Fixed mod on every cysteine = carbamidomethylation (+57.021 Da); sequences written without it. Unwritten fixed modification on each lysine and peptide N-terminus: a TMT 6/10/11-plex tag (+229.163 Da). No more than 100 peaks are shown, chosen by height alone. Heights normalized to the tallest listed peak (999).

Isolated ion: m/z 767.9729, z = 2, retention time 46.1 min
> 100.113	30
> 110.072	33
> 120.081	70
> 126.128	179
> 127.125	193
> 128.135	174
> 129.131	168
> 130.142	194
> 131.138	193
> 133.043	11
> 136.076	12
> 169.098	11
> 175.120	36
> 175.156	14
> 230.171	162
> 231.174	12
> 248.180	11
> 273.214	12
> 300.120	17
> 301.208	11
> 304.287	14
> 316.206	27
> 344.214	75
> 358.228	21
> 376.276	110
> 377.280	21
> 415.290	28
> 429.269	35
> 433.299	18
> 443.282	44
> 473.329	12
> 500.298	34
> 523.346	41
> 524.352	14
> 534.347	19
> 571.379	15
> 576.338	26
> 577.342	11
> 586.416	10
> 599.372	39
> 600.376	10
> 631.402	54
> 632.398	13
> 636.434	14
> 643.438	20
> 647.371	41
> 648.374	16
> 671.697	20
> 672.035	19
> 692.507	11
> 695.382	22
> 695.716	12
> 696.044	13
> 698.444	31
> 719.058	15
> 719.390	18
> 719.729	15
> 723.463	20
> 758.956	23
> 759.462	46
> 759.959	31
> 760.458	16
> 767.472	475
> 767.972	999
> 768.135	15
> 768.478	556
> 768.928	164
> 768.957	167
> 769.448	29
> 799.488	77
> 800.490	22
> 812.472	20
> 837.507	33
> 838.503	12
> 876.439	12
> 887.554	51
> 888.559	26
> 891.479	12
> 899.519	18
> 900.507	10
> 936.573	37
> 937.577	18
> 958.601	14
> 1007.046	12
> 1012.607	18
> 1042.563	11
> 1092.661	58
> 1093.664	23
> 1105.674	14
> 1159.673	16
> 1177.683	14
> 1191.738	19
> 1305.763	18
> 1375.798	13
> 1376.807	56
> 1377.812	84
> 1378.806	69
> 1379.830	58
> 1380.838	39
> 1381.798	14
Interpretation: NVGVVNSLFK [99%]
Molecular formula: C65[13C]8H121N15[15N]2O18
Share of listed intensity explained: 63%
Bond coverage: 9 of 9
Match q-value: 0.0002
Observed mass: 1533.931 Da
Stretches of unproven order: none
What each peak is: 767.972 (p++), 768.478 (p++ isotope), 130.142 (reporter ion), 131.138 (reporter ion), 127.125 (reporter ion), 126.128 (reporter ion), 128.135 (reporter ion), 129.131 (reporter ion), 230.171 (tag ion), 376.276 (y1), 344.214 (b1), 120.081 (Imm-F), 1092.661 (y8), 759.462 (p-NH3++), 443.282 (b2), 523.346 (y2), 599.372 (b4), 936.573 (y6), 500.298 (b3), 837.507 (y5), 759.959 (p-NH3++ isotope), 698.444 (b5), 415.290 (a2), 1093.664 (y8 isotope), 377.280 (y1 isotope), 723.463 (y4), 1191.738 (y9), 1012.607 (b8), 899.519 (b7), 937.577 (y6 isotope), 1159.673 (b9), 760.458 (p-NH3++ 2nd isotope), 571.379 (a4), 524.352 (y2 isotope), 636.434 (y3), 838.503 (y5 isotope), 231.174 (tag ion isotope), 600.376 (b4 isotope)

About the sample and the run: The sample comes from Rattus norvegicus. The sample: material: adenohypophysis; multiplexed conditions: negative control and GnRH (gonadorelin) treated. The proteins had been digested by trypsin. The fragmentation method was HCD, and the measurements were made on Q Exactive HF.